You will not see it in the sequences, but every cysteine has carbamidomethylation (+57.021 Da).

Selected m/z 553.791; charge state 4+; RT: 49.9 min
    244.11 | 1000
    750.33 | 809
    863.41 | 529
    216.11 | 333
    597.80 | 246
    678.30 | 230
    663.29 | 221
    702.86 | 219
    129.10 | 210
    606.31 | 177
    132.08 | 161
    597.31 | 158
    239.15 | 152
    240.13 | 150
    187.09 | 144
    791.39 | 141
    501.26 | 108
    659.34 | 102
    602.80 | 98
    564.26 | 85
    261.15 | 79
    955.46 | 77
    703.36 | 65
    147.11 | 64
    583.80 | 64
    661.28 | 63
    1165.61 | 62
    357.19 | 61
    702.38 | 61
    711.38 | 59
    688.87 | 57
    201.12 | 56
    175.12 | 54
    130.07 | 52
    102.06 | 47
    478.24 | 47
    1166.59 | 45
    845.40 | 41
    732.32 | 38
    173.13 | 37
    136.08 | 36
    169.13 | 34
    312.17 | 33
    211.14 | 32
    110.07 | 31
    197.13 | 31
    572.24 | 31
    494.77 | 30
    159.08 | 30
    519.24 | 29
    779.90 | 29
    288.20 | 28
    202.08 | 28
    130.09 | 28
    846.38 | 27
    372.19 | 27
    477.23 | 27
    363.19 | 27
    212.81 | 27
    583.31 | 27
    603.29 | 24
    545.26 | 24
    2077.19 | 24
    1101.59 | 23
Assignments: imm(E) 102.06; y1-H2O 129.10; y1-NH3 130.09; y1 147.11; b2-H2O 239.15; b2-NH3 240.13; b9+++ 357.19; y3 363.19; y4 477.23; b8-NH3++ 478.24; y9++ 501.26; y5 564.26; b11-H2O++ 597.31; b11-NH3++ 597.80; b11++ 606.31; y6-NH3 661.28; y6 678.30; b13-H2O++ 702.38; b13-NH3++ 702.86; b13++ 711.38; y7 791.39; b8-NH3 955.46
Sequence: QKPVEM(+15.99)SRPAAPLLNSNSEK
Reliability: probable, 90%
Monoisotopic mass: 2211.1318 Da
Cleavages seen: 8 of 19
From protein: Platelet endothelial cell adhesion molecule (Pecam1, Q08481)
Neutral mass: 2211.135 Da
Order not shown by the fragments: Q1-P9, P12-L13, S18-E19

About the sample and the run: The sample originates from Mus musculus. Enzyme: trypsin.